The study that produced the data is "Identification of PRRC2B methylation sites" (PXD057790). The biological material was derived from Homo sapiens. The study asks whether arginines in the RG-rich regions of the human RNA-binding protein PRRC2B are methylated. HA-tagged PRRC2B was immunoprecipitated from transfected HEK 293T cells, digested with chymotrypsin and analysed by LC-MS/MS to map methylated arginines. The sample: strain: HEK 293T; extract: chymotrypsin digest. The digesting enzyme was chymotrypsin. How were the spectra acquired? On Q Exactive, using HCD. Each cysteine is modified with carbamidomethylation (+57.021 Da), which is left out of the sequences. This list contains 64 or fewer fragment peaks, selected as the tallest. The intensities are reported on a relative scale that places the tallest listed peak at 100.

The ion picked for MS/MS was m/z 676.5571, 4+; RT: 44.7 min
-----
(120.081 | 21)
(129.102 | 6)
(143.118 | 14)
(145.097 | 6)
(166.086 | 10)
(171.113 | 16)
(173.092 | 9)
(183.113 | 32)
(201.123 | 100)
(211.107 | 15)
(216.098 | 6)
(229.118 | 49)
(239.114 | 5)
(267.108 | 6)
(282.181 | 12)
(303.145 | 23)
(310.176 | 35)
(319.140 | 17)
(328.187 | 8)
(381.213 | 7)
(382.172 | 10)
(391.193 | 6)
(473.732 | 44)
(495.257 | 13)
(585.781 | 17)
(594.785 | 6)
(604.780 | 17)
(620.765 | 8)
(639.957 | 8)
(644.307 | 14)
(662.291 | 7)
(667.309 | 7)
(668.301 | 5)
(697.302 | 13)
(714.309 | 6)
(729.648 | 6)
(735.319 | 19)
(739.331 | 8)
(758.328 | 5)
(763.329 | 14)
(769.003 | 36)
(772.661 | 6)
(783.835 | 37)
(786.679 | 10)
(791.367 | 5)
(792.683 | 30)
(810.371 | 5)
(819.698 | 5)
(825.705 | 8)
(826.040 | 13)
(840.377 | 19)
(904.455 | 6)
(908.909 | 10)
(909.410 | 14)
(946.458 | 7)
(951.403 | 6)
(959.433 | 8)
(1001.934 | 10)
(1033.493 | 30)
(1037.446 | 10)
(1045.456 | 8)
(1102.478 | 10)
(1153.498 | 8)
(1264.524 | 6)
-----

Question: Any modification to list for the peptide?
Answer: No, nothing to report.

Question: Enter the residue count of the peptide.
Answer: It has 24 residues.

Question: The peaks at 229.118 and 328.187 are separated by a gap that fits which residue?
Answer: Gap 99.069: valine (V), residue mass 99.068.

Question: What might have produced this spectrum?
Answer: EVVATNGDTHLGGEDFDQRVMEHF
Confidence in the match: firm, 99%

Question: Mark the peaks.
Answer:
y(1) 166.086
y(2) 303.145
y(5) 662.291
y(7) 946.458
y(7)++ 473.732
y(9)++ 604.780
y(13)++ 783.835
y(14)++ 840.377
y(15)++ 908.909
y(16)++ 959.433
y(16)+++ 639.957
y(18)++ 1045.456
y(18)+++ 697.302
y(19)++ 1102.478
y(19)+++ 735.319
y(20)+++ 769.003
y(21)+++ 792.683
y(22)+++ 825.705
b(2) 229.118
b(3) 328.187
b(2)-H2O 211.107
b(3)-H2O 310.176
b(4)-H2O 381.213
b(15)-H2O++ 739.331
a(2) 201.123
int. VA-CO 143.118
int. AT-CO 145.097
int. VA 171.113
int. AT 173.092
int. TN 216.098
int. TH 239.114
int. EH 267.108
imm. F 120.081
y(22)+++ isotope 826.040
y(15)++ isotope 909.410

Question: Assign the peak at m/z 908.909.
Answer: The ion observed at m/z 908.909 is y(15)++. It represents the last 15 residues (HLGGEDFDQRVMEHF), charge 2+.

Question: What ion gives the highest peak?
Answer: Ion: a(2). m/z: 201.123. Corresponds to the first 2 residues (EV), charge 1+, minus CO.

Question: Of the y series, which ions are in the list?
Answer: y1, y2, y5, y7, y9, y13, y14, y15, y16, y18, y19, y20, y21 and y22.